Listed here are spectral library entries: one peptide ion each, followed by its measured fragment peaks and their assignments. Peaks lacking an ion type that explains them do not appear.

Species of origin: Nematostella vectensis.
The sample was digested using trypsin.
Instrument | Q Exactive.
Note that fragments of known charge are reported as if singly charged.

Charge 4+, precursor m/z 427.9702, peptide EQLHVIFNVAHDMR
120.0810 -- 100 <Imm-F> | 158.0927 -- 2 <y(1)-NH3> | 175.1190 -- 14 <y(1)>
185.1649 -- 14 <internal VI-CO> | 186.1240 -- 16 <internal NV-CO> | 209.1039 -- 3 <internal AH>
209.1395 -- 8 <internal HV-CO> | 213.1594 -- 3 <internal VI> | 214.1185 -- 7 <internal NV>
223.1556 -- 3 <internal LH-CO> | 234.1238 -- 7 <internal FN-CO> | 237.1342 -- 7 <internal HV>
240.0970 -- 16 <b(2)-H2O> | 251.1496 -- 19 <internal LH> | 262.1184 -- 26 <internal FN>
306.1588 -- 87 <y(2)> | 324.1321 -- 2 <internal AHD> | 350.2183 -- 7 <internal LHV>
361.1861 -- 3 <internal FNV> | 375.2021 -- 2 <internal IFN> | 413.1835 -- 4 <y(7)-NH3(2+)>
421.1866 -- 15 <y(3)> | 486.7198 -- 2 <y(8)-NH3(2+)> | 490.2411 -- 32 <b(4)-H2O>
558.2444 -- 67 <y(4)> | 589.3090 -- 29 <b(5)-H2O> | 601.3160 -- 3 <y(10)(2+)>
629.2811 -- 76 <y(5)> | 702.3911 -- 6 <b(6)-H2O> | 728.3478 -- 27 <y(6)>
842.3896 -- 15 <y(7)> | 989.4638 -- 36 <y(8)> | 1102.5417 -- 5 <y(9)>
1338.6696 -- 12 <y(11)>
Posterior probability: 99%

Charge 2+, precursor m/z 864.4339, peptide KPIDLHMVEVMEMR
175.1189 -- 20 <y(1)> | 226.1541 -- 6 <b(2)> | 269.1056 -- 13 <internal HM>
306.1592 -- 28 <y(2)> | 321.2270 -- 16 <b(3)-H2O> | 326.1700 -- 20 <internal PID>
339.2372 -- 13 <b(3)> | 436.2516 -- 4 <b(4)-H2O> | 437.2404 -- 4 <b(4)-NH3>
439.2558 -- 5 <internal PIDL> | 454.2679 -- 17 <b(4)> | 567.3485 -- 26 <b(5)>
576.3115 -- 5 <internal PIDLH> | 665.3059 -- 11 <y(5)> | 704.4069 -- 16 <b(6)>
751.8502 -- 5 <y(12)(2+)> | 794.3510 -- 15 <y(6)> | 835.4465 -- 13 <b(7)>
893.4216 -- 34 <y(7)> | 1024.4631 -- 53 <y(8)> | 1161.5197 -- 83 <y(9)>
1274.6057 -- 30 <y(10)> | 1389.6313 -- 39 <y(11)> | 1422.7029 -- 15 <b(12)>
1502.7076 -- 13 <y(12)> | 1599.7660 -- 100 <y(13)>
Posterior probability: 99%

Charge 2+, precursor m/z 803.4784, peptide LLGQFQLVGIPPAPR
227.1754 -- 5 <b(2)> | 242.1496 -- 1 <internal QL> | 272.1719 -- 8 <y(2)>
276.1339 -- 2 <internal QF> | 299.1717 -- 3 <internal LGQ> | 333.1560 -- 2 <internal GQF>
389.2185 -- 2 <internal FQL> | 404.1929 -- 1 <internal QFQ> | 412.2562 -- 3 <b(4)>
440.2613 -- 2 <y(4)> | 488.2884 -- 1 <internal FQLV> | 520.2874 -- 1 <y(5)-NH3>
537.3145 -- 100 <y(5)> | 650.3979 -- 5 <y(6)> | 670.3548 -- 3 <b(6)-NH3>
687.3795 -- 5 <b(6)> | 707.4194 -- 36 <y(7)> | 806.4895 -- 21 <y(8)>
899.5386 -- 5 <b(8)> | 919.5731 -- 15 <y(9)> | 939.5337 -- 2 <b(9)-NH3>
956.5649 -- 8 <b(9)> | 1047.6317 -- 14 <y(10)> | 1069.6409 -- 12 <b(10)>
1194.6990 -- 18 <y(11)> | 1379.7780 -- 7 <y(13)>
Posterior probability: 99%

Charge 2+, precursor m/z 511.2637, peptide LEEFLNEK
120.0810 -- 100 <Imm-F> | 129.1024 -- 68 <y(1)-H2O> | 130.0864 -- 19 <y(1)-NH3>
147.1128 -- 29 <y(1)> | 215.1389 -- 78 <a(2)> | 243.1337 -- 45 <b(2)>
276.1565 -- 8 <y(2)> | 372.1787 -- 7 <b(3)> | 373.1711 -- 9 <y(3)-NH3>
375.2000 -- 8 <internal FLN> | 390.1985 -- 25 <y(3)> | 503.2822 -- 15 <y(4)>
650.3497 -- 29 <y(5)> | 761.3817 -- 12 <y(6)-H2O> | 762.3719 -- 5 <y(6)-NH3>
779.3922 -- 76 <y(6)> | 890.4207 -- 12 <y(7)-H2O> | 908.4333 -- 40 <y(7)>
Posterior probability: 99%

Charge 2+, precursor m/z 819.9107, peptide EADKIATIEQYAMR
136.0756 -- 15 <Imm-Y> | 175.1194 -- 15 <y(1)> | 298.1043 -- 5 <b(3)-H2O>
377.1967 -- 3 <y(3)> | 426.1972 -- 5 <b(4)-H2O> | 444.2117 -- 14 <b(4)>
539.2841 -- 21 <b(5)-H2O> | 557.2949 -- 21 <b(5)> | 662.3602 -- 6 <y(11)(2+)>
711.3684 -- 4 <b(7)-H2O> | 797.3566 -- 13 <y(6)> | 810.9104 -- 16 <parent-H2O(2+)>
910.4424 -- 7 <y(7)> | 993.4913 -- 4 <y(8)-H2O> | 1011.4893 -- 41 <y(8)>
1082.5283 -- 100 <y(9)> | 1195.6188 -- 42 <y(10)>
Posterior probability: 99%